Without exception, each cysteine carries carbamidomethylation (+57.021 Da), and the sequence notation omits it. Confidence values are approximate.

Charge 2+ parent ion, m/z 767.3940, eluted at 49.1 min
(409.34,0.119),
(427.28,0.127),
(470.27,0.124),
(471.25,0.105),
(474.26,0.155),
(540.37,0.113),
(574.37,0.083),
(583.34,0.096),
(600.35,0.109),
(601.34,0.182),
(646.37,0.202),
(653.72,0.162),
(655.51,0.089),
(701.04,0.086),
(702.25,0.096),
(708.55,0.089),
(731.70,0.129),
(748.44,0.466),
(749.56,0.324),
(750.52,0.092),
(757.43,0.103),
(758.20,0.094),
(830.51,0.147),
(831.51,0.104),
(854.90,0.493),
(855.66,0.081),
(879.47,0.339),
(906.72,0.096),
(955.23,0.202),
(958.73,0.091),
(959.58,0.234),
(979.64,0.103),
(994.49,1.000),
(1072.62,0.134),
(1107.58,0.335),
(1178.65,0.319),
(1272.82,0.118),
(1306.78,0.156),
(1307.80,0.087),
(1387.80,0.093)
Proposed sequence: EIIAIDGNFDDALK - 99%
Modifications: none | Mass error: +0.8 ppm | Backbone bonds with an ion: 6 of 13 | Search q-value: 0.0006 | From protein: Threonine synthase (thrC, P04990) | Location: 124-137 | Termini: one end was not made by the enzyme
Ions assigned: b4-H2O = 409.34 | b4 = 427.28 | b5 = 540.37 | y12++ = 646.37 | b6 = 655.51 | y8 = 879.47 | y9 = 994.49 | y10 = 1107.58 | y11 = 1178.65 | b13 = 1387.80

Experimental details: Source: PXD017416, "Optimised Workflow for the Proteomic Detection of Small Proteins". Species sampled: Bacillus subtilis subsp. subtilis str. 168. Experimental condition: strain: 168 trp+; material: cells (intracellular proteins); extract: Lys-C digest; method: LTQ Orbitrap Elite, CID. Method used for fragmentation: CID. MS2 resolution: low (0.5 m/z tolerance).